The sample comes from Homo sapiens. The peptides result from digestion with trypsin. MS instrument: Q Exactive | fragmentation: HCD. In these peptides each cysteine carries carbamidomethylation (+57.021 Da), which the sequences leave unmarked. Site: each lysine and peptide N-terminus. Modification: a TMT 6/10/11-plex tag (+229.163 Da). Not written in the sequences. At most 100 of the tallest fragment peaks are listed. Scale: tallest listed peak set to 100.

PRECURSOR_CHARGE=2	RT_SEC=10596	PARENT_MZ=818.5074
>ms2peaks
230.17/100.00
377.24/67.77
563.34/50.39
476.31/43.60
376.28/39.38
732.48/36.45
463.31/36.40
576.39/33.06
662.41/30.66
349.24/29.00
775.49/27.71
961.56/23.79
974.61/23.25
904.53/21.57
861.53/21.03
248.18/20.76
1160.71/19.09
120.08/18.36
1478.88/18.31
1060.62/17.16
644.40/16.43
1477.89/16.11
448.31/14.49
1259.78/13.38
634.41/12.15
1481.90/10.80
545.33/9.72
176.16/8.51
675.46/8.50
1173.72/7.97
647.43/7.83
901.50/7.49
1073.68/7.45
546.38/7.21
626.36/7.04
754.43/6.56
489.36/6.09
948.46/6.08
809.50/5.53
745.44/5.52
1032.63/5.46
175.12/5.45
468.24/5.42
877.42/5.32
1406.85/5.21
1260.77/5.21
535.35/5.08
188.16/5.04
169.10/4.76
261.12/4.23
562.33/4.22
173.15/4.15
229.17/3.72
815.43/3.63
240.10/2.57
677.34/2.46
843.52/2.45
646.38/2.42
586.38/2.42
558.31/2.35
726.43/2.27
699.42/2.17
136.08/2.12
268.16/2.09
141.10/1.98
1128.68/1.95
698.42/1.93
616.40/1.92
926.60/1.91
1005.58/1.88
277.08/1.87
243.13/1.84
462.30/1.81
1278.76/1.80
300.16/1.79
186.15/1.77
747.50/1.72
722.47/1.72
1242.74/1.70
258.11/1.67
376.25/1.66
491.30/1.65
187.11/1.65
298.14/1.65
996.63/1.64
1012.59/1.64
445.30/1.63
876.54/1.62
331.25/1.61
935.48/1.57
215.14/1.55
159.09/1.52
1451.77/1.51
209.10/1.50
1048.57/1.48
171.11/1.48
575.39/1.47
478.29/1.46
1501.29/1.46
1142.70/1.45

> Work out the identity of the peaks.
- y1, 376.28
- y2, 463.31
- y3, 576.39
- y4, 675.46
- y5, 732.48
- y6, 861.53
- y7, 974.61
- y8, 1073.68
- y9, 1160.71
- y10, 1259.78
- b1, 377.24
- b2, 476.31
- b3, 563.34
- b4, 662.41
- b5, 775.49
- b6, 904.53
- b7, 961.56
- b8, 1060.62
- b9, 1173.72
- y2-18, 445.30
- y6-18, 843.52
- y9-18, 1142.70
- b3-18, 545.33
- b4-18, 644.40
- b10-18, 1242.74
- a1, 349.24
- a2, 448.31
- a3, 535.35
- a4, 634.41
- a5, 747.50
- a6, 876.54
- a8, 1032.63
- prec-18^2, 809.50
- VS-18 internal, 169.10
- VS internal, 187.11
- LE-28 internal, 215.14
- LE internal, 243.13
- LEG internal, 300.16
- Imm-F, 120.08
- intact tag, 230.17

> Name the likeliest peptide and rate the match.
FVSVLEGVLSK (firm, 99%)

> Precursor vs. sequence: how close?
The m/z should be 818.5079 in theory, so the error is -0.6 ppm.